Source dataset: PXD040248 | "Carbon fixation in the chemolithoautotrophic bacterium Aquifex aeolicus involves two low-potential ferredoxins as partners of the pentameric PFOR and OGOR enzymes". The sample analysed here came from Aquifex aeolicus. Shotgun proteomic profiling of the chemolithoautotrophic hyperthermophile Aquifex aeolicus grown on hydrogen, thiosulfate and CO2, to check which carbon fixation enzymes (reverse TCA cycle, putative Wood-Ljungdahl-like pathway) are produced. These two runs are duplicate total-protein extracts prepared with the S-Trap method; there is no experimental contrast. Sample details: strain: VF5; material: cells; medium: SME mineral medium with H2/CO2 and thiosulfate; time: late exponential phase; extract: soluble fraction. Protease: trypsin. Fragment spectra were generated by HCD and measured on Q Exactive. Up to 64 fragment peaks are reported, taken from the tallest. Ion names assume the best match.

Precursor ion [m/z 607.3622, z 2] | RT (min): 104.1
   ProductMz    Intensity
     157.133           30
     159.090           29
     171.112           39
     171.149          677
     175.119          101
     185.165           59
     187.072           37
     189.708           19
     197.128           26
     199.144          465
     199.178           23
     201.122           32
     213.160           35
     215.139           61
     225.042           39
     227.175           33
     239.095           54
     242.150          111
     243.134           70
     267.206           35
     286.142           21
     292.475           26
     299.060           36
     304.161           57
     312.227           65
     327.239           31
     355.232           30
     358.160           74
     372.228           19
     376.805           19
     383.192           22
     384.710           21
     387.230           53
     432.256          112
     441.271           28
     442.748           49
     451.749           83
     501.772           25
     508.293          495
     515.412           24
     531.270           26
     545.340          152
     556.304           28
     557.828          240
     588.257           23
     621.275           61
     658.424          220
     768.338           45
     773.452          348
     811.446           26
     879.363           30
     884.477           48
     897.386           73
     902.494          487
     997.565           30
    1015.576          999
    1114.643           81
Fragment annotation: {"a2": 171.149, "y1": 175.119, "internal-VL-CO": 185.165, "b2": 199.144, "internal-LL-CO": 199.178, "internal-VL": 213.160, "internal-LE-CO": 215.139, "internal-LL": 227.175, "internal-LE": 243.134, "y2": 304.161, "b3": 312.227, "internal-LED": 358.160, "y6²⁺": 387.230, "y3": 432.256, "b4": 441.271, "y7-H2O²⁺": 442.748, "y7²⁺": 451.749, "y8²⁺": 508.293, "y4": 545.340, "b5": 556.304, "y9²⁺": 557.828, "y5": 658.424, "y6": 773.452, "y7-H2O": 884.477, "y7": 902.494, "y8-H2O": 997.565, "y8": 1015.576, "y9": 1114.643}
Top candidate: VVLEDLLKER (confidence 99%)
PTMs: none
Elemental formula: C54H96N14O17
Monoisotopic mass: 1212.7078 Da
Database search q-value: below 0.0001
Protein match: Alkyl hydroperoxide reductase C (ahpC1, O66779)
Protein positions: 40-49
Organism: Aquifex aeolicus